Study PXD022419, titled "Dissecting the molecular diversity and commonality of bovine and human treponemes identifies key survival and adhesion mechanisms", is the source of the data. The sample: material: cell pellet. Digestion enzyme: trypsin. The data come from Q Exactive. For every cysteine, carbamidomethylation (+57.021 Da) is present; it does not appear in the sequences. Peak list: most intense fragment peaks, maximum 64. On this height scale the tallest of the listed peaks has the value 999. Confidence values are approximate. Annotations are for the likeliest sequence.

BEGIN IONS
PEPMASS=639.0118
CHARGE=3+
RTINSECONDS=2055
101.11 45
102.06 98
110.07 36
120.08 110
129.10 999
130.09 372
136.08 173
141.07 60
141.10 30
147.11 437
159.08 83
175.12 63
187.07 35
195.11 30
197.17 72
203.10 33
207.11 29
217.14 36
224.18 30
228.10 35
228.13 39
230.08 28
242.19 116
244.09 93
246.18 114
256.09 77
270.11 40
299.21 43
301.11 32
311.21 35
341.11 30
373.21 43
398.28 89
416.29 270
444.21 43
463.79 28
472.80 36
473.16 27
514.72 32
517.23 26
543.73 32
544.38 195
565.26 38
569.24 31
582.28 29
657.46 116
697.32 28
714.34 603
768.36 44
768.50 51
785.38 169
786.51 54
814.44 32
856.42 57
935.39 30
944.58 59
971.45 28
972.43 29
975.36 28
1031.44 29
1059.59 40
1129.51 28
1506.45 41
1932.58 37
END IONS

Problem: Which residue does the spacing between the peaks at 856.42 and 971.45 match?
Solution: Gap of 115.03 observed, consistent with residue mass 115.03 for aspartate (D).

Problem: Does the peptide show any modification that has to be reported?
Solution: No, nothing to report.

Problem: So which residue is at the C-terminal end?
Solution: Lysine (K).

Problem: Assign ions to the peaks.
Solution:
101.11,a1
102.06,Imm-E
129.10,y1-H2O
130.09,y1-NH3
141.07,internal GT-H2O
147.11,y1
159.08,internal GT
187.07,internal DA
224.18,b2-H2O
228.13,internal LN
230.08,internal ND
242.19,b2
244.09,internal NE
246.18,y2
299.21,internal IKG
301.11,internal NDA
398.28,y4-H2O
416.29,y4
463.79,y9-H2O 2+
472.80,y9 2+
473.16,internal NEND
544.38,y5
565.26,b11 2+
582.28,b5-NH3
657.46,y6
697.32,b6-NH3
714.34,b6
768.36,b7-NH3
768.50,y7-H2O
785.38,b7
786.51,y7
856.42,b8
944.58,y9
971.45,b9
1059.59,y10
1129.51,b11

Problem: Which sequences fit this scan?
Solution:
- KLNENDAADGTEIKGLVK, probability 99%

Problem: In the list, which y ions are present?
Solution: y1, y2, y4, y5, y6, y7, y9 and y10.

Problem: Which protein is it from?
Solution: Peptidase M20 dimerisation domain-containing protein (HMPREF9195_00458, A0AA87TFN8, Treponema medium), residues 230 to 247.